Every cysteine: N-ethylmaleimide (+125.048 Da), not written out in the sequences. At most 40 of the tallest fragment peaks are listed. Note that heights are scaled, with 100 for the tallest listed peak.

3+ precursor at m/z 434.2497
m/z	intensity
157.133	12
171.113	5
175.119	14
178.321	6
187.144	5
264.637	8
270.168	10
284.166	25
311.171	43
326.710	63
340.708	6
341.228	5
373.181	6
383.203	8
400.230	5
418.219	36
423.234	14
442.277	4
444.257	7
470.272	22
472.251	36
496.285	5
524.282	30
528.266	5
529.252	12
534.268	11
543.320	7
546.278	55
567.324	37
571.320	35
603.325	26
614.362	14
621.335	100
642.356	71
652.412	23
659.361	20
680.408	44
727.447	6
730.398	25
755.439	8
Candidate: ALREPLPTTFR, probability 0.99
Mods: none; Precursor mass error: -2.0 ppm; Share of listed intensity explained: 52%; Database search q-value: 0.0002; Measured neutral mass: 1299.727 Da; Residues whose order the peaks leave open: A1-R3, T9-F10
Identified fragments:
- a2+, 157.133
- y1+, 175.119
- b5++, 284.166
- y5++, 311.171
- b6++, 340.708
- b3+, 341.228
- internal REP, 383.203
- y3+, 423.234
- a4+, 442.277
- b4+, 470.272
- y8-NH3++, 472.251
- internal LREP, 496.285
- y4+, 524.282
- b5+, 567.324
- y5-H2O+, 603.325
- y5+, 621.335
- a6+, 652.412
- b6+, 680.408

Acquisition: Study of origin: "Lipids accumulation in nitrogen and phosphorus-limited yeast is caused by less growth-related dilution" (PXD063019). Species listed for the study: Yarrowia lipolytica and Rhodotorula toruloides. Experimental condition: strain: IFO0880; material: cells; method: label-free data-dependent acquisition, Orbitrap Fusion Lumos. Enzymatic digestion was performed using trypsin. Note that fragmentation was by HCD.